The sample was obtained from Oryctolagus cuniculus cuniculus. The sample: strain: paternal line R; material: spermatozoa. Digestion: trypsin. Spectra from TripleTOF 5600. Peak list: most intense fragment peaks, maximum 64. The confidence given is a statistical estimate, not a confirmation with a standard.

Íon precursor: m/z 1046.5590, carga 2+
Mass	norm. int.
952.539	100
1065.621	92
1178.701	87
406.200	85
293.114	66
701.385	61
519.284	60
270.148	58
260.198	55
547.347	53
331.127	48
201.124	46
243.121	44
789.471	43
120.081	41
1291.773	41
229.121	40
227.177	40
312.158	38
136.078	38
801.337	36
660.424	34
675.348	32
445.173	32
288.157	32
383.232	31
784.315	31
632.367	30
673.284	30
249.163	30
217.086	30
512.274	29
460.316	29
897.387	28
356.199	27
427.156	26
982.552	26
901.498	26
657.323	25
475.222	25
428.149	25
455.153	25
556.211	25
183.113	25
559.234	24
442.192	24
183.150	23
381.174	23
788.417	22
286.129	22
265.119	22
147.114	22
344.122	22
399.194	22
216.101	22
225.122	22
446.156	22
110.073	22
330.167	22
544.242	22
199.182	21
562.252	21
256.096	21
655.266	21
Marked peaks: y1+ = 147.114, y2+ = 260.198, y4+ = 460.316, y5+ = 547.347, y6+ = 660.424, y7+ = 789.471, y8+ = 952.539, y9+ = 1065.621, y10+ = 1178.701, y11+ = 1291.773, b2+ = 229.121, b3+ = 330.167, b6+ = 559.234, b7+ = 673.284, b8+ = 801.337, b3-H2O+ = 312.158, b7-H2O+ = 655.266, b8-NH3+ = 784.315, b9-NH3+ = 897.387, a2+ = 201.124, int(LL-CO) = 199.182, int(LL) = 227.177, int(YE-CO) = 265.119, int(LSS) = 288.157, int(YE) = 293.114, int(DTGG) = 331.127, int(GGDN) = 344.122, int(LYE) = 406.200, int(LLYE) = 519.284, imm. Y = 136.078
ID: LDTGGDNQLLLYELSSIIK
Conf.: very strong
PTMs: none; Calculated monoisotopic mass: 2091.1100 Da; Intensity explained: 58%; Source protein: Phosphodiesterase (PDE10A, A0A5F9CBU0); Protein positions: 96-114; Protein's organism: Oryctolagus cuniculus; Precursor neutral mass: 2091.103 Da; Order not fixed by the main ion series: L1-D2, G4-D6, S16-I17